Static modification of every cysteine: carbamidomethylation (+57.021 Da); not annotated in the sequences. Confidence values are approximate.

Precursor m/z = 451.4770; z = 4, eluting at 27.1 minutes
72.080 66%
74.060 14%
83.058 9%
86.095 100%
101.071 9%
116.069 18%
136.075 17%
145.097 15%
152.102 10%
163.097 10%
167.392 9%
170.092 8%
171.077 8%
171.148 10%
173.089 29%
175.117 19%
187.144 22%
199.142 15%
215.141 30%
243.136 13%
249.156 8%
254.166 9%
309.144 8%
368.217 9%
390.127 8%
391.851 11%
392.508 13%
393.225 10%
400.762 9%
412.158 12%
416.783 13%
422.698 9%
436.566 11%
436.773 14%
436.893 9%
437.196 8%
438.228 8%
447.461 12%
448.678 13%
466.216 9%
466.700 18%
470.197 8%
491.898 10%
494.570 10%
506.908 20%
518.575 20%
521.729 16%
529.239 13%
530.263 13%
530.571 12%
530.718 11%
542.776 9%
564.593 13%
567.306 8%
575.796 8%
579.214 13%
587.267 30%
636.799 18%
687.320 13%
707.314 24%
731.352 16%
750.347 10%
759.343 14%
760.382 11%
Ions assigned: 175.117 -> y1 | 579.214 -> y4 | 707.314 -> y5 | 422.698 -> y6++ | 530.718 -> y8++ | 587.267 -> y9++ | 391.851 -> y9+++ | 636.799 -> y10++ | 687.320 -> y11++ | 759.343 -> y13++ | 215.141 -> b2 | 750.347 -> b14++ | 521.729 -> y8-H2O++ | 187.144 -> a2 | 145.097 -> int. TA-CO | 173.089 -> int. TA | 72.080 -> imm(V) | 74.060 -> imm(T) | 86.095 -> imm(L/I)
Suggested sequence: LTAGSTVLESHKDCER
Probability: 0.99
Chemical formula: C73H123N23O28S
Monoisotopic mass: 1801.8629 Da
Intensity explained: 48%
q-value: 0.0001
From protein: Probable histidine ammonia-lyase (hutH, I3RB43)
Location: 266-281
Protein's organism: Haloferax mediterranei
Measured neutral mass: 1801.879 Da
Residues whose order the peaks leave open: L1-T2, G4-S5, E9-S10, D13-C14

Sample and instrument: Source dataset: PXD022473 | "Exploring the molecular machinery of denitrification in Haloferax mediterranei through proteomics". Taxon: Haloferax mediterranei ATCC 33500. Sample conditions: strain: R-4 (ATCC 33500); material: membrane fraction (detergent micelles); genotype: wild type; treatment: anaerobic with 50 mM nitrate (denitrifying); time: 6 days anaerobic incubation; medium: 20% salt water with 0.5% yeast extract; extract: Triton X-100 solubilised membrane proteins; method: reversed-phase peptide LC, positive ESI QTOF, Auto MS/MS. The digestion used trypsin. Which fragmentation method? CID.